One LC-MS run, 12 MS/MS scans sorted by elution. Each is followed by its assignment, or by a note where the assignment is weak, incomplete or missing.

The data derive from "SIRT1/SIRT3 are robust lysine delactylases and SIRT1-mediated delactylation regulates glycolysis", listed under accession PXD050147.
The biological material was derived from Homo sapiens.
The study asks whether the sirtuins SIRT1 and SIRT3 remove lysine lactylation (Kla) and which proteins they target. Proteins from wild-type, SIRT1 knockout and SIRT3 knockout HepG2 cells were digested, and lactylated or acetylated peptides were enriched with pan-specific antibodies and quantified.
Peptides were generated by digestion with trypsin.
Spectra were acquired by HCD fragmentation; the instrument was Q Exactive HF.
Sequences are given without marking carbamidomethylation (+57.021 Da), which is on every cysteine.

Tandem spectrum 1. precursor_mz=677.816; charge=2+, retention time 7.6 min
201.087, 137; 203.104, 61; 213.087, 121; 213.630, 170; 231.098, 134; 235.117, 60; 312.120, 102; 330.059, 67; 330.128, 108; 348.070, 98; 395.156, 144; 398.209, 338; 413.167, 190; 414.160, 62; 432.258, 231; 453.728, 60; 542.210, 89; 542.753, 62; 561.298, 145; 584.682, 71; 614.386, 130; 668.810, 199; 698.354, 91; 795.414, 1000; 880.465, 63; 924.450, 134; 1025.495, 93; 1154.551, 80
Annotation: y3+ +GK(lac)R 432.258, y4+ +E 561.298, y5+ +H 698.354, y6+ +P 795.414, y6++ 398.209, y7+ +E 924.450, y8+ +T 1025.495, y9+ +E 1154.551, b2+ +EA 201.087, b3+ +E 330.128, y7-H2O++ 453.728, b3-H2O+ 312.120, b4-H2O+ 413.167, b5-H2O+ 542.210, precursor-H2O++ 668.810, internal ET-CO 203.104, internal ET-H2O 213.087, internal ET 231.098, internal PH 235.117
ID: EAETEPHEGK(lac)R (fairly confident)
PTMs: lactylation on K10; Bond coverage: 7 of 10; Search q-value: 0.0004; Observed mass: 1353.617 Da

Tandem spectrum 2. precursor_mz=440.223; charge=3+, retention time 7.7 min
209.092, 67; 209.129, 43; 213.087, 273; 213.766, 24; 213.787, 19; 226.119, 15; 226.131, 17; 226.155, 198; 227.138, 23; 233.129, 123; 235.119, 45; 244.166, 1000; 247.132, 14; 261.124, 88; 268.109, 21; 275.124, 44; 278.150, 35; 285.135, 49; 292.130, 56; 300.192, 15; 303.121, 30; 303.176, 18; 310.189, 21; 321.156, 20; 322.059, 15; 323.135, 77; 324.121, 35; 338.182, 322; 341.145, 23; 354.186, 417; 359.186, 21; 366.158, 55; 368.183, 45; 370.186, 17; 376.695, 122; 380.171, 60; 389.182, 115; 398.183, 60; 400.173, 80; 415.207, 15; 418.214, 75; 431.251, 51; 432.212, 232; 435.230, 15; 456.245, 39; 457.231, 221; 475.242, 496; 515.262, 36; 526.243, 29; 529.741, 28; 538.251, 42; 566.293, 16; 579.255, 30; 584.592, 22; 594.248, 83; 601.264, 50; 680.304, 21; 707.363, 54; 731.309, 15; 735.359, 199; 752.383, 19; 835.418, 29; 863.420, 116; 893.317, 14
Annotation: y2+ +PK 244.166, y4+ +PD 456.245, b2+ +K(lac)H 338.182, b3+ +H 475.242, b5+ +PY 735.359, b5++ 368.183, b6+ +Q 863.420, b6++ 432.212, b8++ +PD 538.251, y2-H2O+ 226.155, y2-NH3+ 227.138, y5-H2O+ 566.293, b2-NH3+ 321.156, b3-H2O+ 457.231, b8-NH3++ 529.741, a2+ 310.189, a5+ 707.363, a6+ 835.418, internal PD 213.087, internal QP 226.119, internal PY-CO 233.129, internal HP 235.119, internal HH-CO 247.132, internal PY 261.124, internal HH 275.124, internal YQ 292.130, internal QPD 341.145, internal PYQ 389.182, internal HPY 398.183, internal HPYQ 526.243, internal PYQPD 601.264
ID: K(lac)HHPYQPDPK (leaning)
Observed mass: 1317.647 Da

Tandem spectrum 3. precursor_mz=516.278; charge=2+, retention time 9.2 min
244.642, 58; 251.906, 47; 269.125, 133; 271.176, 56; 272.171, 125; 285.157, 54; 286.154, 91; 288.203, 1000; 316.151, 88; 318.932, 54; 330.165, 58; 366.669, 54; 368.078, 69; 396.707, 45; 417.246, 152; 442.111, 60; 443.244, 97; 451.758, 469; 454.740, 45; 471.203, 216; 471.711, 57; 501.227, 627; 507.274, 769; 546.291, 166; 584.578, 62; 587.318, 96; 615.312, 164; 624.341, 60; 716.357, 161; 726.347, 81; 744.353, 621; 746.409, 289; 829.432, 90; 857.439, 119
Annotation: y2+ +LR 288.203, y3+ +E 417.246, y4+ +E 546.291, y5+ +K(lac) 746.409, y6++ +R 451.758, b2+ +ER 286.154, b4+ +K(lac)E 615.312, b5+ +E 744.353, b6+ +L 857.439, y2-NH3+ 271.176, y6-NH3++ 443.244, b2-NH3+ 269.125, b5-H2O+ 726.347, a4+ 587.318, a5+ 716.357, precursor-H2O++ 507.274, internal K(lac)E 330.165
ID: ERK(lac)EELR (leaning); ERK(lac)EEIR (doubtful)
Observed mass: 1030.541 Da

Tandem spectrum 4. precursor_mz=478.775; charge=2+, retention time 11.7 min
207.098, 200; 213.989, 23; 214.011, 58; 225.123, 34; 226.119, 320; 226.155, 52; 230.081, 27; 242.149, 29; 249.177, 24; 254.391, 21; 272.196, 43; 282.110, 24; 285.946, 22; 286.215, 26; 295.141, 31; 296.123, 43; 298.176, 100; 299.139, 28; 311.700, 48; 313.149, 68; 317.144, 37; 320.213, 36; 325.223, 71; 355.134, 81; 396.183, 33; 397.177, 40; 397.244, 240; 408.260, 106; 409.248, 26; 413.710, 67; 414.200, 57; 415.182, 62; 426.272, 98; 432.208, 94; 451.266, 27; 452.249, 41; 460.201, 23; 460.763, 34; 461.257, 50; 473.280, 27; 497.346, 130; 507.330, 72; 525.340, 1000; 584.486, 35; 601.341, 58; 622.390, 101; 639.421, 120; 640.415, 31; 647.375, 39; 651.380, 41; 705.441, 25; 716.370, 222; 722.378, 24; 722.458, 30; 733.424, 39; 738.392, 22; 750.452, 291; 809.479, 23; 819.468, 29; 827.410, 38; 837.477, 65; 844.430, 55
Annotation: y2+ +ST 207.098, y4+ +PQ 432.208, b2+ +KP 226.155, b3+ +K(lac) 426.272, b4+ +V 525.340, b5+ +P 622.390, b5++ 311.700, b6+ +Q 750.452, b7+ +S 837.477, y3-H2O+ 317.144, y4-H2O+ 414.200, y4-NH3+ 415.182, b3-H2O+ 408.260, b3-NH3+ 409.248, b4-H2O+ 507.330, b6-NH3+ 733.424, b7-H2O+ 819.468, a4+ 497.346, a6+ 722.458, internal PQ 226.119, internal PQS-H2O 295.141, internal PK(lac) 298.176, internal PQS 313.149, internal PK(lac)V 397.244
ID: KPK(lac)VPQST (leaning); K(lac)PKVPQST (doubtful)
Observed mass: 955.535 Da

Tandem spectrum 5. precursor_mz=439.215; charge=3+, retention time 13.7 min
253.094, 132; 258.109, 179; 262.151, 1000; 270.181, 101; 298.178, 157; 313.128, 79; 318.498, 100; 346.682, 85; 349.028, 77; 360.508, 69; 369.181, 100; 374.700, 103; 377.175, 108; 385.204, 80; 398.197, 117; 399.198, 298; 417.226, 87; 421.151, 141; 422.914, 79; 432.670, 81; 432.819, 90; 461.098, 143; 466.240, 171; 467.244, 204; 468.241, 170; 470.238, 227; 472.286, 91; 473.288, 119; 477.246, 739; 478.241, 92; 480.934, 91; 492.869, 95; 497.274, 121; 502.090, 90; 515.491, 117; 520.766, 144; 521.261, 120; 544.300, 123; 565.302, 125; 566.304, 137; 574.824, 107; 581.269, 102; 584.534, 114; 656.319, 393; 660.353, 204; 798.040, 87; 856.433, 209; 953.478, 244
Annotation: y3+ +HDK 399.198, y4+ +A 470.238, y5+ +W 656.319, y6+ +K(lac) 856.433, y7+ +P 953.478, y7++ 477.246, y8++ +S 520.766, y7-H2O++ 468.241, b3-H2O+ 258.109
ID: SSTSPK(lac)WAHDK (leaning)
Observed mass: 1314.623 Da

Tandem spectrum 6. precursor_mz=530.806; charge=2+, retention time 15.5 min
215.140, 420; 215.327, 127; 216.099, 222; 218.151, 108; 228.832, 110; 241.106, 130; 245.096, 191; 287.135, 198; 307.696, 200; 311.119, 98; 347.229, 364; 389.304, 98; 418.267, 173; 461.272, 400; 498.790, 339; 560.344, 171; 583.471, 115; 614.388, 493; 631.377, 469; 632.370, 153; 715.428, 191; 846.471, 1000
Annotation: y2+ +K(lac)K 347.229, y3+ +N 461.272, y4+ +V 560.344, y5+ +A 631.377, y7+ +SQ 846.471, b2+ +TI 215.140, internal SQ 216.099, internal SQA 287.135
ID: TISQAVNK(lac)K (leaning); TISQAVNKK(lac) (doubtful)
Observed mass: 1059.597 Da

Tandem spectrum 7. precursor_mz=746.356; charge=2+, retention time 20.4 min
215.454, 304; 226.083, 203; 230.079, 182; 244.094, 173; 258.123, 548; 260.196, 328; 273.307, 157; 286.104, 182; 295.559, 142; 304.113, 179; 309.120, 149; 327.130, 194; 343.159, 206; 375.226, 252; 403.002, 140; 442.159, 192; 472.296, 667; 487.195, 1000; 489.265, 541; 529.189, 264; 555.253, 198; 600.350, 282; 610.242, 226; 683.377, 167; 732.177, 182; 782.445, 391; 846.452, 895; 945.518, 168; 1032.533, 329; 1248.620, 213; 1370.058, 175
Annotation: y3+ +PK(lac)R 472.296, y4+ +Q 600.350, y6+ +VM(ox) 846.452, y7+ +V 945.518, y8+ +S 1032.533, y10+ +TD 1248.620, b2+ +EN 244.094, b2-H2O+ 226.083, b3-H2O+ 327.130, b4-H2O+ 442.159, b5-H2O+ 529.189, internal TDS-H2O 286.104, internal TDS 304.113
ID: ENTDSVVM(ox)QPK(lac)R (fairly confident)
PTMs: oxidation on M8 and lactylation on K11; Bond coverage: 6 of 11; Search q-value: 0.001; Observed mass: 1490.697 Da

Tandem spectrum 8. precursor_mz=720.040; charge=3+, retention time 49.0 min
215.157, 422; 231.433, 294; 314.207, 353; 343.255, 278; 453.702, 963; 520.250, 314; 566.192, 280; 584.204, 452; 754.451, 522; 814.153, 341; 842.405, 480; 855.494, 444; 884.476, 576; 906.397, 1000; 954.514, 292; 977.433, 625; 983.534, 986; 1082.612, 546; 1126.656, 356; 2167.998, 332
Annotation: y8+ 906.397, y8++ 453.702, y9+ +A 977.433, b7+ 884.476, b8+ +V 983.534, b9+ +V 1082.612
ID: K(lac)PKLSEEVVVAPNQESGM(ox)K (doubtful); KPK(lac)LSEEVVVAPNQESGM(ox)K (doubtful)
Observed mass: 2157.098 Da

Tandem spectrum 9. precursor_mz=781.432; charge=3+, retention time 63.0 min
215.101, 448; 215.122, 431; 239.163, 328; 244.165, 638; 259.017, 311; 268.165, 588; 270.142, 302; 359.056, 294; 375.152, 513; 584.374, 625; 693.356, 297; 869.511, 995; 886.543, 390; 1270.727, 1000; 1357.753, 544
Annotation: y2+ +PK 244.165, y8+ 886.543, y11+ +PSK(lac) 1270.727, y12+ +S 1357.753, y16++ 869.511, b4+ 375.152, internal PAV 268.165
ID: GTDTQTPAVLSPSK(lac)TQATLKPK at M+1 (tentative)
Observed mass: 2341.274 Da (M+1 peak)

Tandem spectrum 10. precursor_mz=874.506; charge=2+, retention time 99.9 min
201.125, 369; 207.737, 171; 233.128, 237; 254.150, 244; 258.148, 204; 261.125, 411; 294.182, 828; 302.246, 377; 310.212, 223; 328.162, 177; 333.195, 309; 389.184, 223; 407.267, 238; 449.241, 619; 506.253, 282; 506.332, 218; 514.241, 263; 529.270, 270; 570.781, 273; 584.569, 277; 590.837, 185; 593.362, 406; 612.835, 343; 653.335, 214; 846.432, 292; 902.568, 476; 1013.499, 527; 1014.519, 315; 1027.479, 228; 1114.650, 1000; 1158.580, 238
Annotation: y2+ +FK 294.182, y3+ +I 407.267, y4+ +V 506.332, y5+ +S 593.362, y8+ +PIV 902.568, y10+ +PD 1114.650, b3+ +TK(lac)F 449.241, b4+ +G 506.253, b7+ +KPD 846.432, b11-H2O++ 612.835, internal PIV 310.212
ID: TK(lac)FGKPDPIVSVIFK (leaning)
Observed mass: 1746.997 Da

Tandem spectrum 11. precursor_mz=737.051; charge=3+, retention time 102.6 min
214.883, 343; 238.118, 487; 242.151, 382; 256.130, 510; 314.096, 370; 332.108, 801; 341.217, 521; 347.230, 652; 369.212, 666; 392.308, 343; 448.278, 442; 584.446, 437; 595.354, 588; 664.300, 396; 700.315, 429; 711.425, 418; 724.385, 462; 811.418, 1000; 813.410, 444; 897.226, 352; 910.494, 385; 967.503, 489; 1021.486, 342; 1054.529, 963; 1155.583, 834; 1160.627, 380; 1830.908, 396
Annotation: y2+ +K(lac)K 347.230, y3+ +T 448.278, y4+ +F 595.354, y5+ +E 724.385, y6+ +S 811.418, y7+ +V 910.494, y8+ +G 967.503, b3+ +ESD 332.108, b7+ 700.315, b8+ +I 813.410, b10+ +LQ 1054.529, b11+ +T 1155.583, b3-H2O+ 314.096, internal PSA-H2O 238.118, internal LQ 242.151, internal PSA 256.130, internal LPSA 369.212
ID: ESDLPSAILQTSGVSEFTK(lac)K (leaning)
Observed mass: 2208.131 Da

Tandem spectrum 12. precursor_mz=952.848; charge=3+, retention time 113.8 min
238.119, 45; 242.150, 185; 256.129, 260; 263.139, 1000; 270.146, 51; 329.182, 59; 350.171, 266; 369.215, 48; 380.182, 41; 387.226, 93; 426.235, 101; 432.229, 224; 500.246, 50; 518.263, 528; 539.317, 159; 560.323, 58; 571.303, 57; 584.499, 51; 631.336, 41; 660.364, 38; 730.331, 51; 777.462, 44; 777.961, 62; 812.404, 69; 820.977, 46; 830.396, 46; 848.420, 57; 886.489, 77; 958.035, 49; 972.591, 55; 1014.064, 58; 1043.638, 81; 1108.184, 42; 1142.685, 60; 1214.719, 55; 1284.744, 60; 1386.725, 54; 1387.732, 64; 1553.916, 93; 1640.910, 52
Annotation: y4+ 432.229, y5+ +K 560.323, y8+ +K(lac)IV 972.591, y9+ +A 1043.638, y10+ +V 1142.685, y15+ 1553.916, y15++ 777.462, y16+ +S 1640.910, y16++ 820.977, y17++ +M 886.489, y20++ +LAA 1014.064, b3+ +GAI 242.150, b6+ +LSE 571.303, internal PTA 270.146, y15++ M+1 777.961
ID: GAILSEEELAAMSPTAAAVAK(lac)IVKPGMK at M+1 (tentative)
Observed mass: 2855.522 Da (M+1 peak)